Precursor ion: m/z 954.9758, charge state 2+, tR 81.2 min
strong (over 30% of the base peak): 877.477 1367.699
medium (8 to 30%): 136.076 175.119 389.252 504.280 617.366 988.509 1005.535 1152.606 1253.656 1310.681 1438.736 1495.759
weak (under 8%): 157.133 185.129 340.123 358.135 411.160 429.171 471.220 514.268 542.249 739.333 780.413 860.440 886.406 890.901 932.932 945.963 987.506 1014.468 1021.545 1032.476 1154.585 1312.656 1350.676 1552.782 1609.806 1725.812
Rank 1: no confident match
Precursor neutral mass: 1907.937 Da

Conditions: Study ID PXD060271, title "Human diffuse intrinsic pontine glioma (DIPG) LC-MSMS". Source species: Homo sapiens. Sample conditions: material: cells; extract: anti-Flag immunoprecipitation. Protease: trypsin. Acquisition details: instrument Q Exactive HF, fragmentation HCD.